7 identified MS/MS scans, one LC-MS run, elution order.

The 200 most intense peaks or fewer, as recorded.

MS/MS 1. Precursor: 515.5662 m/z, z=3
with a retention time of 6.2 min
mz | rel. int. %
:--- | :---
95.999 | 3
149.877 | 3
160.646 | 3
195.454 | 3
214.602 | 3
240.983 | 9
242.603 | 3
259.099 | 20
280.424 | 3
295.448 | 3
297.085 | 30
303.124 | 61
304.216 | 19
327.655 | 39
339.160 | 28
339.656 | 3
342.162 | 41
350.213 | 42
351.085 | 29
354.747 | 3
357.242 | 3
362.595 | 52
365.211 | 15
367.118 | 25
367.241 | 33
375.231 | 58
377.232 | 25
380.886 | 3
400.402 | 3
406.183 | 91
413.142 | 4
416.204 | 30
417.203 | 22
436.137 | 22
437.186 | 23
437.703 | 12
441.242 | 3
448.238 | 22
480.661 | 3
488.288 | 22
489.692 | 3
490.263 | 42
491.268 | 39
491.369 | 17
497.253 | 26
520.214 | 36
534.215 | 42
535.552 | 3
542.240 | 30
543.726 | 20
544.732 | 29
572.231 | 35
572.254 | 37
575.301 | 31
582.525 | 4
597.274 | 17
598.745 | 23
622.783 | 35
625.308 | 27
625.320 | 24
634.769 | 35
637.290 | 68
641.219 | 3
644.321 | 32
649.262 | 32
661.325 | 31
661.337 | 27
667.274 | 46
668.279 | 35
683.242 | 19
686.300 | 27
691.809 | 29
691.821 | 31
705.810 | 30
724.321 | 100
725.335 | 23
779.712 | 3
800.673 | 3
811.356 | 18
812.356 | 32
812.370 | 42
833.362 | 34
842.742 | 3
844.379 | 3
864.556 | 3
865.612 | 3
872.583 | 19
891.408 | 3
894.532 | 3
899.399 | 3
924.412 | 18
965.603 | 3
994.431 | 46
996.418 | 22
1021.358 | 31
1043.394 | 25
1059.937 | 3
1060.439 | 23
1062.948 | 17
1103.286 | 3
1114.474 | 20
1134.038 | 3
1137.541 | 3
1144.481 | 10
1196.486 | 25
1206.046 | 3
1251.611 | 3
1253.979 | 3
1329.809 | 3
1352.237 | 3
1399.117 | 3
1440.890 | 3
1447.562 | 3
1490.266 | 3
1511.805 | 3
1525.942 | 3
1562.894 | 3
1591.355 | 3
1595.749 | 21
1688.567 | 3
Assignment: VLHHC[Carbamidomethyl]SSSM[Oxidation]DVTR [near certain, 99%]
Chemical formula: C61H101N21O22S2
Protein match: Dedicator of cytokinesis protein 8 (Dock8, Q8C147)
Stretches of unproven order: V1-H3, H4-S6, V11-R13
Fragment ions:
350.213: b3
375.231: y3
406.183: y7^2
490.263: y4
637.290: y5
724.321: y6
811.356: y7

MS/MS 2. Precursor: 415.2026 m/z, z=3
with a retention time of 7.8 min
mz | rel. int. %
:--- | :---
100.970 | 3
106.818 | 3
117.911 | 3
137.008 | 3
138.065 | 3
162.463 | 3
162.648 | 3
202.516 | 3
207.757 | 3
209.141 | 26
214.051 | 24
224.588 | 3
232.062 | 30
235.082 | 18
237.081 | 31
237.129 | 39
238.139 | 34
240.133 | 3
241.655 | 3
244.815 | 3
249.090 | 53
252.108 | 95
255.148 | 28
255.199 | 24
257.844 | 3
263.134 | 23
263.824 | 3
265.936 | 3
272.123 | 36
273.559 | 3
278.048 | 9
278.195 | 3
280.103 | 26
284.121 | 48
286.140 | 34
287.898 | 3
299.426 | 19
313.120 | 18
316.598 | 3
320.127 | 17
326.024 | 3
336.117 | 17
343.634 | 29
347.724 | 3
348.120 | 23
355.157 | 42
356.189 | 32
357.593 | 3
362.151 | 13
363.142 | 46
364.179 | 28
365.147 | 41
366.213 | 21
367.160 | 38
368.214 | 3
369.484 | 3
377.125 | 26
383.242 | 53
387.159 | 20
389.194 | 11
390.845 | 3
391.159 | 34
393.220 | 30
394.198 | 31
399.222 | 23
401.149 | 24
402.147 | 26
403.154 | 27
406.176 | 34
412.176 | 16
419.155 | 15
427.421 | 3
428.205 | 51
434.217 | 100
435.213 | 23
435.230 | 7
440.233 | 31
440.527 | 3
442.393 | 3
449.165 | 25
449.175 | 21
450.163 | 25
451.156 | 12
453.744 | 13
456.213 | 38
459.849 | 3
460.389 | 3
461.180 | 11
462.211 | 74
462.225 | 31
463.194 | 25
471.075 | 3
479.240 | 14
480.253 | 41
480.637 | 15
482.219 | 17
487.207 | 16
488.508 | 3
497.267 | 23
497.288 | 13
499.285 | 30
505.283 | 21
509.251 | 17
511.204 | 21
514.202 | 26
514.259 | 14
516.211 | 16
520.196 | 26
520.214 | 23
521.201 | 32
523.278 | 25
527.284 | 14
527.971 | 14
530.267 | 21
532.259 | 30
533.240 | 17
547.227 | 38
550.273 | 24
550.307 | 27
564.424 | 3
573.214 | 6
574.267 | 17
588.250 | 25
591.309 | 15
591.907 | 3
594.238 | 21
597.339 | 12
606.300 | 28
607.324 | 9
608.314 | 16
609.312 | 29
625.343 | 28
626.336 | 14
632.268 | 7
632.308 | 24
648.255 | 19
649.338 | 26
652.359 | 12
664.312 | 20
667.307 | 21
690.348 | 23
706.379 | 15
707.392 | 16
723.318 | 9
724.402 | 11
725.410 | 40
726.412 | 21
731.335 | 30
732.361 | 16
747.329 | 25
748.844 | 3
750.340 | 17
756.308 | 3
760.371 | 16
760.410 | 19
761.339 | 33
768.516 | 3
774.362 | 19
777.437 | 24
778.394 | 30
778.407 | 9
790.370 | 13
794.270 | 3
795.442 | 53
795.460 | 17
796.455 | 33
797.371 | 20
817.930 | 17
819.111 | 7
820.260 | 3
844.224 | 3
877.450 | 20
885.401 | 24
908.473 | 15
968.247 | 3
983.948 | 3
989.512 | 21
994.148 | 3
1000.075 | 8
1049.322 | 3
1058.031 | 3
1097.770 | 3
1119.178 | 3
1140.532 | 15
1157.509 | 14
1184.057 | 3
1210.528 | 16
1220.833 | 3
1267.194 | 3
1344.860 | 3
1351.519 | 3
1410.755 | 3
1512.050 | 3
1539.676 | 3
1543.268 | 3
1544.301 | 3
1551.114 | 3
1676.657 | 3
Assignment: TM[Oxidation]AEAVQNHVK [very likely, 90%]
Chemical formula: C51H86N16O18S
Protein match: Thioredoxin reductase 2, mitochondrial (Txnrd2, Q9JLT4)
Stretches of unproven order: T1-M2, H9-K11
Fragment ions:
249.090: b2
320.127: b3
366.213: y3-NH3
383.242: y3
449.175: b4
453.744: y8-H2O^2
480.253: y4-NH3
497.288: y4
520.214: b5
608.314: y5-NH3
625.343: y5
707.392: y6-NH3
724.402: y6
747.329: b7
778.407: y7-NH3
795.442: y7

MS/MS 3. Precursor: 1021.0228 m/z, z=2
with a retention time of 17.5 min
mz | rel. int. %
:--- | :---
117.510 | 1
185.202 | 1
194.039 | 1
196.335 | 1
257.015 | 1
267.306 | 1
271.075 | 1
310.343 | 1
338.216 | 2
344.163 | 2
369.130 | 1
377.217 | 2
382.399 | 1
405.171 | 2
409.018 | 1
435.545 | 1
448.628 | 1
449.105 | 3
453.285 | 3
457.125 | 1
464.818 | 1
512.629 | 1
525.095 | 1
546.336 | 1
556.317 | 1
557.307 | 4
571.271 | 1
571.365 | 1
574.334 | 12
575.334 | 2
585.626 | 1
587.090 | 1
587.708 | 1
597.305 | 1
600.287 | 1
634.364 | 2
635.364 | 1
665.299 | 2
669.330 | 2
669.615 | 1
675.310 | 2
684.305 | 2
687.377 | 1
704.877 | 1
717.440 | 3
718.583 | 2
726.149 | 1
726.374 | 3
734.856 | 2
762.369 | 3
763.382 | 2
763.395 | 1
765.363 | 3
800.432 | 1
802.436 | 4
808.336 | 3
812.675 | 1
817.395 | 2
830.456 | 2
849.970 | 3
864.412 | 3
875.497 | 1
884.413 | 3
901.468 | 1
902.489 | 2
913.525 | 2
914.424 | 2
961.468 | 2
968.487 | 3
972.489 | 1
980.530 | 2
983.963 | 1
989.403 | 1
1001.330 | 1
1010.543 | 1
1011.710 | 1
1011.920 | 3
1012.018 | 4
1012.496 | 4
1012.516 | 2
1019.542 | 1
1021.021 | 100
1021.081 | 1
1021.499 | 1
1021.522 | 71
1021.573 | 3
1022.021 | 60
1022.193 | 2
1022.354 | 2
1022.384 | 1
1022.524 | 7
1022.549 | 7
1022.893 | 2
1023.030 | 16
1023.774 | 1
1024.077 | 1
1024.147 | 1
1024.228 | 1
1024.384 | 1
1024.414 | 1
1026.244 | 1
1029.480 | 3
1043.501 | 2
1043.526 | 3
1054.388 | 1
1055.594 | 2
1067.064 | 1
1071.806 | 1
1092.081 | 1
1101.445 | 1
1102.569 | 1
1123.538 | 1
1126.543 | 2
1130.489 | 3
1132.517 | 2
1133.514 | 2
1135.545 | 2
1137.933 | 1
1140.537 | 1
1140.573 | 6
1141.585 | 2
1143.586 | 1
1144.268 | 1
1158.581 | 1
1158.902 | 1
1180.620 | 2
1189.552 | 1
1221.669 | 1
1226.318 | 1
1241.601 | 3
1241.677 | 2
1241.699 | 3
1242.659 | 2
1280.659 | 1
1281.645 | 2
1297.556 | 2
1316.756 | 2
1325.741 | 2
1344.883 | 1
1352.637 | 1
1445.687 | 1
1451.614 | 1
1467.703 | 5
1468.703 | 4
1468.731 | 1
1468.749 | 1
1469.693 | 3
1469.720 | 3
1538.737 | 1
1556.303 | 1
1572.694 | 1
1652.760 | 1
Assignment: KVQFAPETPGPQPSAETTR [very likely, 90%]
Chemical formula: C89H141N25O30
Protein match: Beta-arrestin-2 (Arrb2, Q91YI4)
Stretches of unproven order: K1-F4, P6-E7, G10-Q12, P13-E16, T17-R19
Fragment ions:
338.216: b3-H2O
377.217: y3
546.336: a5
556.317: b5-H2O
557.307: b5-NH3
574.334: b5
575.334: b5 13C
800.432: b7
901.468: b8
968.487: y9-H2O
980.530: b9-H2O
1012.018: parent-H2O^2
1012.496: parent-NH3^2
1012.516: parent-H2O^2 13C
1021.021: parent^2
1021.522: parent^2 13C
1022.021: parent^2 13C2
1043.501: y10
1123.538: y11-NH3
1140.573: y11
1141.585: y11 13C
1241.601: y12
1280.659: b12
1352.637: y13-H2O
1467.703: y14
1468.703: y14 13C
1538.737: y15

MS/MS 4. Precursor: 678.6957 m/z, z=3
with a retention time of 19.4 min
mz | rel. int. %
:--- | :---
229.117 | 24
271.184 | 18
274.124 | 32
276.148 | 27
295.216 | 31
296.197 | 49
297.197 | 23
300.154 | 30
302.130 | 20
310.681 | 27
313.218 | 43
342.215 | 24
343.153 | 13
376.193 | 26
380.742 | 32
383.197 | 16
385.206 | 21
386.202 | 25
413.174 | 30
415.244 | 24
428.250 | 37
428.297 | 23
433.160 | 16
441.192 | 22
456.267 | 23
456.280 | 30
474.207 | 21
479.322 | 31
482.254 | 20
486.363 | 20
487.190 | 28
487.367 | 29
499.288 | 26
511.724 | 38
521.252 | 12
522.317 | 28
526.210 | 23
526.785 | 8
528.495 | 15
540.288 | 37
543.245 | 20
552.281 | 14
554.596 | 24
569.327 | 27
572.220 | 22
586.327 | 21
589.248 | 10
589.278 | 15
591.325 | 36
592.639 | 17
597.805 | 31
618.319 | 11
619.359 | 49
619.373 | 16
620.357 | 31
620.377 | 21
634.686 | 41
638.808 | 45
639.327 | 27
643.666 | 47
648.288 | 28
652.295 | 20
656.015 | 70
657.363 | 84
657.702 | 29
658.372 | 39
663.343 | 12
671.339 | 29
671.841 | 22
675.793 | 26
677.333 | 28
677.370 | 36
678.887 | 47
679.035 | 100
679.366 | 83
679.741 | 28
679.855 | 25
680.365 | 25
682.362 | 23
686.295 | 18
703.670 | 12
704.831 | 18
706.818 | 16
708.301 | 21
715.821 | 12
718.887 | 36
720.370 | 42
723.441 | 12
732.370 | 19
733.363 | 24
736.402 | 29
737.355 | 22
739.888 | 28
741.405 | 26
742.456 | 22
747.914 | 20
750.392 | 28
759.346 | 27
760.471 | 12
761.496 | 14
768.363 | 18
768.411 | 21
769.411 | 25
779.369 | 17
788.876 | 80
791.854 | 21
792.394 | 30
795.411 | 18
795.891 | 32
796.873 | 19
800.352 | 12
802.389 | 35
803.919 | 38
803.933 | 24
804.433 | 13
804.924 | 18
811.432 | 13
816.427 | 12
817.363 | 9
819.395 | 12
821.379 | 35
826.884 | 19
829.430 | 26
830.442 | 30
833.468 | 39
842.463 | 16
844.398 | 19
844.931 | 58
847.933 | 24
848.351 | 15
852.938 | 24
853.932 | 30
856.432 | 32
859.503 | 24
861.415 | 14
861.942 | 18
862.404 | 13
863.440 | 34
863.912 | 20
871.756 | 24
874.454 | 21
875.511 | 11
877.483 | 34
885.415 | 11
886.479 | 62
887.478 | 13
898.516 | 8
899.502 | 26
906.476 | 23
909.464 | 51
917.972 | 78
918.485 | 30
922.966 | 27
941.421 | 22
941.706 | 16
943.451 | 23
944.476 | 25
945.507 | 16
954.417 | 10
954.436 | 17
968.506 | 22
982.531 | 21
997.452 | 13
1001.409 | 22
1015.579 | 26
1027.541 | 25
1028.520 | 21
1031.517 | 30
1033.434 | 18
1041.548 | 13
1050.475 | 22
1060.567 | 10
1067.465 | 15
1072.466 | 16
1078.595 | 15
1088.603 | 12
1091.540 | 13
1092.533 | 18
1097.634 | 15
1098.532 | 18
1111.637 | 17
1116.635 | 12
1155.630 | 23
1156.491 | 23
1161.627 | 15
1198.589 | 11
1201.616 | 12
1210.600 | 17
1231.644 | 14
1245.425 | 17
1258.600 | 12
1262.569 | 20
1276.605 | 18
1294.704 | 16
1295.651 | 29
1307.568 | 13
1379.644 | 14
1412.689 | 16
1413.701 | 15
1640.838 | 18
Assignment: AKLDALQDTGM[Oxidation]NHHLLLK [very likely, 90%]
Chemical formula: C88H148N26O27S
Protein match: Nucleobindin-2 (Nucb2, P81117)
Stretches of unproven order: A1-K2, L6-T9, G10-N12
Fragment ions:
295.216: b3-H2O
296.197: b3-NH3
313.218: b3
380.742: y6^2
428.250: b4
482.254: b5-NH3
486.363: y4
499.288: b5
639.327: y11-NH3^2
657.363: parent-CH4SO^3
657.702: parent-CH4SO^3 13C
736.402: y13-CH4SO^2
760.471: y6
768.411: y13^2
795.411: y14-NH3^2
803.919: y14^2
829.430: y15-CH4SO^2
852.938: y15-NH3^2
861.415: y15^2
909.464: y16-NH3^2
917.972: y16^2
944.476: b17^2
1078.595: y9
1161.627: y10-H2O
1210.600: b12-CH4SO

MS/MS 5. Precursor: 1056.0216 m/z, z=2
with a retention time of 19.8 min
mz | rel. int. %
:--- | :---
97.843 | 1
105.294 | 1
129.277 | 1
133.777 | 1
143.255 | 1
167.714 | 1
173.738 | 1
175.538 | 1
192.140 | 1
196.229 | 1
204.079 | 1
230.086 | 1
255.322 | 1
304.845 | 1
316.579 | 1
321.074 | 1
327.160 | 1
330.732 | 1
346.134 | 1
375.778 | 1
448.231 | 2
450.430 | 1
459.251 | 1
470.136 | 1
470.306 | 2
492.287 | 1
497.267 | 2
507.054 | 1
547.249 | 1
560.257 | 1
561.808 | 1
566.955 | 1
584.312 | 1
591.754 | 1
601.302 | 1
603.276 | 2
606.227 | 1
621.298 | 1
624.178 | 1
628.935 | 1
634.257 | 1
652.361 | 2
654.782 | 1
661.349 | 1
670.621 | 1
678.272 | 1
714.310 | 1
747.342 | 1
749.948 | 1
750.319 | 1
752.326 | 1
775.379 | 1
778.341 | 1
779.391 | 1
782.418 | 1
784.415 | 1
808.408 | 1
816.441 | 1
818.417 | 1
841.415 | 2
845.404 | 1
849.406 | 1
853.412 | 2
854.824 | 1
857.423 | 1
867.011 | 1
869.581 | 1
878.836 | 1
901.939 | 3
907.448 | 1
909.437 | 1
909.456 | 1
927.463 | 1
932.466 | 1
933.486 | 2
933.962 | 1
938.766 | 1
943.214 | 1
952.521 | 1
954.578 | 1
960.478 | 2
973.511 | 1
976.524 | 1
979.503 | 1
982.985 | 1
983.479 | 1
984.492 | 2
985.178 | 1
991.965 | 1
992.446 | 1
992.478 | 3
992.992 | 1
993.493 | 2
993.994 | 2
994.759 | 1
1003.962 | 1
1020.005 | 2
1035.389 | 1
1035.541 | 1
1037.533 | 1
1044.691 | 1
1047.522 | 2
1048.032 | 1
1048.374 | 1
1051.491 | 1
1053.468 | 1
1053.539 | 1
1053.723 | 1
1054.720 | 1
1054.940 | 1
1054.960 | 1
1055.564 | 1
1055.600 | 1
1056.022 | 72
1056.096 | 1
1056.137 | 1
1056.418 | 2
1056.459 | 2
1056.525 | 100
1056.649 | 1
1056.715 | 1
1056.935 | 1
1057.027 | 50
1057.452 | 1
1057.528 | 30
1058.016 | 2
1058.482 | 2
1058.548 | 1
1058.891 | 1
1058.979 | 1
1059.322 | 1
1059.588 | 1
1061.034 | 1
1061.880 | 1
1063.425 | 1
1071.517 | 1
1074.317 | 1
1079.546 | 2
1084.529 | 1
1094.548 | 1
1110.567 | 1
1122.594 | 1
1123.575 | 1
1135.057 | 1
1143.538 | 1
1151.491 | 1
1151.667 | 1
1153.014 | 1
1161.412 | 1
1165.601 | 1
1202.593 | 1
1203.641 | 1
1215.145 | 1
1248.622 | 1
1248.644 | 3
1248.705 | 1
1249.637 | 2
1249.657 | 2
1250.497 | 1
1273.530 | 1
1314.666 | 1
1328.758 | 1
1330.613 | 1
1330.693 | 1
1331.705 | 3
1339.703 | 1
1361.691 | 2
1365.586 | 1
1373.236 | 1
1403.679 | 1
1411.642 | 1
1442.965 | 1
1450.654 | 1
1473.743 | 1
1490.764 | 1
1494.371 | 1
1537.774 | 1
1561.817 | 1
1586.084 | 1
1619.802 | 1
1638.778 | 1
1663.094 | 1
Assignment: GSTVFEELPNKAERDQYK [near certain, 99%]
Chemical formula: C92H143N25O32
Protein match: Lactotransferrin (Ltf, P08071)
Stretches of unproven order: G1-T3, V4-F5, A12-Y17
Fragment ions:
603.276: b6-H2O
621.298: b6
750.319: b7
845.404: b8-H2O
909.437: y7
933.486: y15^2
960.478: b9
982.985: b17^2
983.479: b17^2 13C
1037.533: y8
1047.522: parent-NH3^2
1048.032: parent-NH3^2 13C
1056.022: parent^2
1202.593: b11
1248.644: y10
1249.637: y10 13C
1249.657: y10 13C
1361.691: y11
1473.743: y12-NH3
1490.764: y12
1619.802: y13

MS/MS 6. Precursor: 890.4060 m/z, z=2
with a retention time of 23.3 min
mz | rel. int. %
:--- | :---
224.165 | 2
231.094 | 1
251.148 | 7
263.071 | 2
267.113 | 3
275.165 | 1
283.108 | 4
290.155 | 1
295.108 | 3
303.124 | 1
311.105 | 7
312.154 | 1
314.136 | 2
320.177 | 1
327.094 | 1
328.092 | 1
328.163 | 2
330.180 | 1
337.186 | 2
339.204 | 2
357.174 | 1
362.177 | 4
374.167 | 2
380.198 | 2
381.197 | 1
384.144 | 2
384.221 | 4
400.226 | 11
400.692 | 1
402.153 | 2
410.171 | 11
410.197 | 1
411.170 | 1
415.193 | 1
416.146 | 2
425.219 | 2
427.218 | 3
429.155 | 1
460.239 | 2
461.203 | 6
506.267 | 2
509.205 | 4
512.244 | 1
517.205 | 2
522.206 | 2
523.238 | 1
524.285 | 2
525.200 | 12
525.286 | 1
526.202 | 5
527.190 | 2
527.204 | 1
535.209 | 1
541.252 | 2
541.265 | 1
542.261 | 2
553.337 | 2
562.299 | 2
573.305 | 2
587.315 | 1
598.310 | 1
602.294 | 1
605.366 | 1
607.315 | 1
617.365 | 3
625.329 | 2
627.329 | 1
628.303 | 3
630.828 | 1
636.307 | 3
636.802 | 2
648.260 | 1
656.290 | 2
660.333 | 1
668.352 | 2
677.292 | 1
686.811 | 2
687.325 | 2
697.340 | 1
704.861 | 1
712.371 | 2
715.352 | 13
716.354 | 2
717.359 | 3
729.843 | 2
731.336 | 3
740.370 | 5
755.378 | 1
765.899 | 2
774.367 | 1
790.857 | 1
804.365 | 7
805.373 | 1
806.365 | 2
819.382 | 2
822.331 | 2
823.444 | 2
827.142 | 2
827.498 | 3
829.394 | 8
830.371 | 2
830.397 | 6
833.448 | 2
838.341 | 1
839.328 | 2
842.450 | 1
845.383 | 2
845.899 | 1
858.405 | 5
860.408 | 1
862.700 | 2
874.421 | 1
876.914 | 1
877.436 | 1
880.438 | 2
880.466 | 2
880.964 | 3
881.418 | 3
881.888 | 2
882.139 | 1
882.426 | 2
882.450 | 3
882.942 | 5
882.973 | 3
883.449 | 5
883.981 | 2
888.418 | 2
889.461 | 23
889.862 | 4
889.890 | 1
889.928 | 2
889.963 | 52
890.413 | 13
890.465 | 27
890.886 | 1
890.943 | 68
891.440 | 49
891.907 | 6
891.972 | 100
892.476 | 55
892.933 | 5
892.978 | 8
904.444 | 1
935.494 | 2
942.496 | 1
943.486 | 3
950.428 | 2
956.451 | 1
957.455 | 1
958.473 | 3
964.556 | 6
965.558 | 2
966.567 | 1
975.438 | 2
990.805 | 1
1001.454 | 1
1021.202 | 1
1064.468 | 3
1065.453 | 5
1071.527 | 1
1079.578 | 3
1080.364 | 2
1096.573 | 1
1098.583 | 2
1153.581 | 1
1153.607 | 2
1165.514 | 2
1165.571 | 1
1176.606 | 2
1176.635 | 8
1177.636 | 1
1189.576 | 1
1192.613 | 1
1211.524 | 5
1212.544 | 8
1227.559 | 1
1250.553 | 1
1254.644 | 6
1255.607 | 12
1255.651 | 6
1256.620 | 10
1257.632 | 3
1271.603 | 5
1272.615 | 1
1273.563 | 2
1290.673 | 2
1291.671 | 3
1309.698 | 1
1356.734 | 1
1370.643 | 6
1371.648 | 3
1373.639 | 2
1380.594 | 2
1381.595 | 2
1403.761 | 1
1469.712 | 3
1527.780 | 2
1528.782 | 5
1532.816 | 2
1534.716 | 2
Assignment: M[Oxidation]YVDPSEINPSMPQR [very likely, 90%]
Chemical formula: C75H118N20O26S2
Protein match: 1-phosphatidylinositol 4,5-bisphosphate phosphodiesterase gamma-2 (Plcg2, Q8CIH5)
Stretches of unproven order: M1-Y2, P5-S6, P10-M12, P13-R15
Fragment ions:
283.108: a2
311.105: b2
312.154: int VDP
314.136: int PSE
357.174: int EIN
400.226: y3
410.171: b3
427.218: int PSEI
461.203: b4-CH4SO
525.200: b4
526.202: b4 13C
527.204: b4 13C2
628.303: y11^2
697.340: y6-H2O
715.352: y6
716.354: y6 13C
829.394: y7
830.397: y7 13C
838.341: b7
858.405: parent-CH4SO^2
881.888: parent-NH3^2
942.496: y8
1001.454: b9-CH4SO
1065.453: b9
1071.527: y9
1255.607: y11
1256.620: y11 13C
1257.632: y11 13C2
1370.643: y12
1371.648: y12 13C
1380.594: b12
1381.595: b12 13C
1469.712: y13

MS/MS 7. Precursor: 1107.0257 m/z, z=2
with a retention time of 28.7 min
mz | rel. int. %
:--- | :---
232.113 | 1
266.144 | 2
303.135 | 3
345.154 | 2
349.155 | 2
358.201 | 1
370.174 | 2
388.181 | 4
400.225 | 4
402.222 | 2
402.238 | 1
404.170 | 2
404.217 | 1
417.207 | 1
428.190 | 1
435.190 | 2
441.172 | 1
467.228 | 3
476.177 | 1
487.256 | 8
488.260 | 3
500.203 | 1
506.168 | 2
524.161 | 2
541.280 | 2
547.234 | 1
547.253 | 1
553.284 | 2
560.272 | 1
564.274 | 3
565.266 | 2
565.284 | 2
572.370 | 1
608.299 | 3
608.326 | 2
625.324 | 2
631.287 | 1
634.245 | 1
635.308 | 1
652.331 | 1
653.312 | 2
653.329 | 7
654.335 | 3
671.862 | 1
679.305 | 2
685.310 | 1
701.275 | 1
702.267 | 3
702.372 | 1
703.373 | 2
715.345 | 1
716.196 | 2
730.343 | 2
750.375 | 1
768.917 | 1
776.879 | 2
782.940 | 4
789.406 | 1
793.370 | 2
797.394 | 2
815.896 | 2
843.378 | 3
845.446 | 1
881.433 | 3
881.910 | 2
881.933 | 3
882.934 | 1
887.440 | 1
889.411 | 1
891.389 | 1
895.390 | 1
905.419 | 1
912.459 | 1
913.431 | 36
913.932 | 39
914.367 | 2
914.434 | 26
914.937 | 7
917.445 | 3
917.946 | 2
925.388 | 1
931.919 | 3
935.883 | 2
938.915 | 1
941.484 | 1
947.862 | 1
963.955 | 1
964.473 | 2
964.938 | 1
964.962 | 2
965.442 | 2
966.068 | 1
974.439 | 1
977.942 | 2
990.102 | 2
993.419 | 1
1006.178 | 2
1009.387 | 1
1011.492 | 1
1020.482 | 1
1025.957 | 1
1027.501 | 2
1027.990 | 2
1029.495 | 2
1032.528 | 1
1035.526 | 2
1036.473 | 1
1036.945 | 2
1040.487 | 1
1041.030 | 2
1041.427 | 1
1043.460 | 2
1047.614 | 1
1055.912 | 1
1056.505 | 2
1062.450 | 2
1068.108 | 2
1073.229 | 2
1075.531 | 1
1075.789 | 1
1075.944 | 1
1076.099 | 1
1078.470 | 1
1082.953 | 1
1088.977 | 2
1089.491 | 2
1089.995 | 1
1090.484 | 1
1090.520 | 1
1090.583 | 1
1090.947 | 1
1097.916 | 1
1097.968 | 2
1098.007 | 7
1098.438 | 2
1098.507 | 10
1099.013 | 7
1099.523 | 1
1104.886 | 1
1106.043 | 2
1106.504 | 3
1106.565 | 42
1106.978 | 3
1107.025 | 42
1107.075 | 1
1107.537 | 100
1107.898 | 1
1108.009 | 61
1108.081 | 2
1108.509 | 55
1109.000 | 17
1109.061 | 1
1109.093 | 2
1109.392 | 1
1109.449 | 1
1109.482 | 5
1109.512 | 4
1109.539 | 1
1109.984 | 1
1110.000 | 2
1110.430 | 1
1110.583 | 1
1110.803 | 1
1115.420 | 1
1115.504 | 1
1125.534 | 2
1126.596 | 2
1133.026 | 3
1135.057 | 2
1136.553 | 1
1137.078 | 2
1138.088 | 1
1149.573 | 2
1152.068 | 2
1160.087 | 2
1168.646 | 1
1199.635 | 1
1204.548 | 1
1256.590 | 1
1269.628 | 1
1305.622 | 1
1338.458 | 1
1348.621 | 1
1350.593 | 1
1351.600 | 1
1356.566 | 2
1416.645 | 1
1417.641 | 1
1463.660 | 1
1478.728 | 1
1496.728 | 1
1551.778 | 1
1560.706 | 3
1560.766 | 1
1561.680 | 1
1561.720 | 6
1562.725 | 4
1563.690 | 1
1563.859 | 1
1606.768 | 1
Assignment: TGQTPPAPIM[Oxidation]YENFYSPQR [very likely, 90%]
Chemical formula: C99H145N25O31S
Protein match: Proline-serine-threonine phosphatase-interacting protein 2 (Pstpip2, Q99M15)
Stretches of unproven order: G2-Q3, P5-A7, M10-Y11, E12-N13, P17-R19
Fragment ions:
370.174: b4-H2O
388.181: b4
400.225: y3
467.228: b5-H2O
487.256: y4
488.260: y4 13C
564.274: b6-H2O
565.266: b6-NH3
635.308: b7-H2O
653.329: b7
654.335: b7 13C
750.375: b8
797.394: y6
845.446: b9-H2O
881.433: y15-CH4SO^2
881.933: y15-CH4SO^2 13C
913.431: y15^2
913.932: y15^2 13C
914.434: y15^2 13C2
914.937: y15^2 13C3
963.955: y16^2
1040.487: y8
1056.505: y18^2
1098.007: parent-H2O^2
1098.507: parent-NH3^2
1099.013: parent-NH3^2 13C
1099.523: parent-NH3^2 13C2
1350.593: y10
1351.600: y10 13C
1416.645: b13
1417.641: b13 13C
1463.660: y11
1560.706: y12
1561.720: y12 13C
1562.725: y12 13C2
1563.690: b14

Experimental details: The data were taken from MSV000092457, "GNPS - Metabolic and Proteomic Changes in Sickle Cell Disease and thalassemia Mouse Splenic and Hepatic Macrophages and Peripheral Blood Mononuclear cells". Species sampled: Mus musculus. The study asks how macrophage metabolism and proteome are reprogrammed in two mouse models of beta-globin disorders: Berkeley sickle cell mice (Berk-ss) and beta-thalassemia mice (Hbbth3/+). Both are compared with background C57BL6/J mice. Spleen macrophages, liver macrophages and peripheral blood mononuclear cells were profiled by metabolomics and proteomics. Sample details: material: spleen macrophages; health: beta-thalassemia; genotype: Hbbth3/+ (heterozygous beta1/beta2 globin deletion). Proteins were digested with trypsin. Instrument: timsTOF Pro 2.